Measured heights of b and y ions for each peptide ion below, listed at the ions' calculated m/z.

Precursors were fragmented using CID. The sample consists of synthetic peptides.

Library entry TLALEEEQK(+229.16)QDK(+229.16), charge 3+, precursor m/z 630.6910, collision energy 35
188.642 1 y1++
215.139 13 b2+
246.155 8 y2++
286.176 18 b3+
310.184 1 y3++
376.276 47 y1+
399.260 15 b4+
488.813 39 y4++
491.303 59 y2+
528.303 15 b5+
552.843 30 y5++
617.364 35 y6++
619.361 100 y3+
636.356 16 b9++
657.345 9 b6+
681.885 57 y7++
700.385 41 b10++
746.406 70 y8++
757.899 56 b11++
786.388 13 b7+
802.948 35 y9++
838.467 82 y10++
914.447 11 b8+
1104.678 6 y5+

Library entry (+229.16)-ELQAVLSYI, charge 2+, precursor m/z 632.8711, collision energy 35
295.165 40 y2+
382.197 33 y3+
472.297 13 b2+
495.281 53 y4+
594.350 60 y5+
600.355 73 b3+
671.393 13 b4+
770.461 67 b5+
883.545 100 b6+
970.577 73 b7+
1133.640 7 b8+

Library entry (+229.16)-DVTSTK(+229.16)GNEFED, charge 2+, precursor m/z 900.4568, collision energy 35
345.197 12 b1+
410.156 1 y3+
444.266 9 b2+
539.198 2 y4+
545.313 20 b3+
574.340 2 b7++
584.788 2 y8++
628.304 4 y9++
631.361 16 b8++
632.345 3 b4+
653.241 1 y5+
678.828 4 y10++
695.883 59 b9++
710.263 3 y6+
728.362 3 y11++
733.393 7 b5+
769.417 35 b10++
833.938 100 b11++
1067.521 7 y7+
1090.651 4 b6+
1147.672 2 b7+
1168.568 6 y8+
1255.600 13 y9+
1261.715 2 b8+
1356.648 14 y10+
1455.716 11 y11+

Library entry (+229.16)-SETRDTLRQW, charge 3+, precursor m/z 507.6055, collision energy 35
205.097 1 y1+
317.202 5 b1+
352.198 5 y5++
409.711 14 y6++
446.245 100 b2+
460.238 2 b6++
487.762 3 y7++
489.257 3 y3+
516.780 5 b7++
538.286 83 y8++
547.292 2 b3+
594.830 6 b8++
602.341 4 y4+
703.394 8 b4+
818.421 5 b5+

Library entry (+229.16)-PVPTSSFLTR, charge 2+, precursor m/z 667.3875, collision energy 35
276.167 1 y2+
327.223 2 b1+
389.251 2 y3+
426.291 54 b2+
523.344 1 b3+
536.319 3 y4+
623.351 4 y5+
624.392 5 b4+
710.383 3 y6+
711.424 5 b5+
798.456 10 b6+
811.431 4 y7+
908.484 100 y8+
945.524 17 b7+
1007.552 8 y9+
1058.608 14 b8+
1159.656 12 b9+

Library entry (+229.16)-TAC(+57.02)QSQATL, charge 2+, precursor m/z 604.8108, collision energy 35
233.150 40 y2+
304.187 13 y3+
402.255 7 b2+
432.245 13 y4+
519.277 13 y5+
562.286 13 b3+
690.344 20 b4+
777.376 13 b5+
905.435 53 b6+
976.472 100 b7+

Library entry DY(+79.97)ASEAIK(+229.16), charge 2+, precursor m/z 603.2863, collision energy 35
359.064 11 b2+
376.276 100 y1+
430.101 15 b3+
489.360 45 y2+
517.133 8 b4+
560.397 36 y3+
646.176 13 b5+
689.440 12 y4+
717.213 24 b6+
776.472 14 y5+
830.297 45 b7+
847.509 9 y6+